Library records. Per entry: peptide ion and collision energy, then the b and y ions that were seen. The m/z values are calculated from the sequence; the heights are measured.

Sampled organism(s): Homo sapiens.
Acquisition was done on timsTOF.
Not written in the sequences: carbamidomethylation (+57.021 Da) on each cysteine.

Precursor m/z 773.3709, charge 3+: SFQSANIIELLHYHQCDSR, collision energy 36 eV
(235.108 52) "b2"
(363.166 48) "b3"
(377.178 80) "y3"
(521.235 21) "b5"
(537.209 54) "y4"
(551.728 64) "y8^2"
(608.270 81) "y9^2"
(635.278 49) "b6"
(665.267 27) "y5"
(729.333 78) "y11^2"
(748.362 21) "b7"
(785.875 63) "y12^2"
(802.326 35) "y6"
(891.452 100) "b15^2"
(899.439 66) "y14^2"
(934.957 52) "y15^2"
(965.389 37) "y7"
(978.473 79) "y16^2"
(990.489 33) "b9"
(1028.981 67) "b17^2"
(1042.503 37) "y17^2"
(1102.448 41) "y8"
(1215.532 35) "y9"

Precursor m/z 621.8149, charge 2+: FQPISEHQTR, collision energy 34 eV
(276.134 21) "b2"
(404.225 13) "y3"
(486.271 20) "b4"
(541.284 37) "y4"
(573.303 41) "b5"
(670.327 24) "y5"
(757.359 100) "y6"
(967.463 53) "b8"
(967.496 35) "y8"

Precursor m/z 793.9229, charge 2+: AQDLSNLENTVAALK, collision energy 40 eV
(315.130 61) "b3"
(331.234 93) "y3"
(402.271 64) "y4"
(428.214 47) "b4"
(501.340 100) "y5"
(515.246 61) "b5"
(602.387 46) "y6"
(629.289 48) "b6"
(716.430 60) "y7"
(742.373 78) "b7"
(845.473 57) "y8"
(958.557 54) "y9"
(1072.600 44) "y10"
(1086.506 45) "b10"
(1159.632 47) "y11"
(1185.575 7) "b11"
(1272.716 18) "y12"
(1387.743 14) "y13"

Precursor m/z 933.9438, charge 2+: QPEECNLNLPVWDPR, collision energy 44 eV
(272.172 40) "y2"
(355.161 26) "b3"
(387.199 39) "y3"
(484.204 24) "b4"
(573.278 14) "y4"
(644.234 18) "b5"
(672.346 33) "y5"
(758.277 26) "b6"
(769.399 100) "y6"
(882.483 33) "y7"
(996.526 33) "y8"
(1109.610 15) "y9"
(1223.653 19) "y10"
(1383.684 17) "y11"
(1595.716 11) "b13"

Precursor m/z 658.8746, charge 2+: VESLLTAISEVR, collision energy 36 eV
(229.118 39) "b2"
(274.187 46) "y2"
(316.150 33) "b3"
(429.234 38) "b4"
(490.262 29) "y4"
(542.318 45) "b5"
(603.346 31) "y5"
(643.366 10) "b6"
(674.383 61) "y6"
(714.403 24) "b7"
(775.431 100) "y7"
(888.515 32) "y8"
(1001.599 31) "y9"
(1088.631 19) "y10"
(1217.674 24) "y11"

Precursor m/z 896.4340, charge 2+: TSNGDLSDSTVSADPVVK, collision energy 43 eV
(442.302 91) "y4"
(715.398 95) "y7"
(1117.573 54) "y11"
(1204.606 100) "y12"
(1235.539 82) "b13"
(1603.781 20) "y16"

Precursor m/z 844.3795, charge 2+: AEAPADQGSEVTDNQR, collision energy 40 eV
(555.241 64) "b6"
(633.295 100) "y5"
(683.299 65) "b7"
(732.363 57) "y6"
(740.321 31) "b8"
(1005.460 41) "y9"
(1055.464 11) "b11"
(1133.518 44) "y10"

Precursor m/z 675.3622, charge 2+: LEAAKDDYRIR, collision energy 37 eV
(243.134 75) "b2"
(288.203 56) "y2"
(314.171 86) "b3"
(385.208 83) "b4"
(965.516 100) "y7"
(1036.553 69) "y8"
(1062.521 23) "b9"
(1107.591 30) "y9"

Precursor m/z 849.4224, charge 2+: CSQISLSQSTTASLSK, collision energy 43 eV
(347.229 65) "y3"
(376.129 99) "b3"
(489.213 51) "b4"
(505.298 100) "y5"
(606.346 44) "y6"
(707.393 47) "y7"
(776.361 73) "b7"
(794.425 28) "y8"
(922.484 50) "y9"
(1009.516 90) "y10"
(1122.600 29) "y11"
(1209.632 39) "y12"
(1322.716 68) "y13"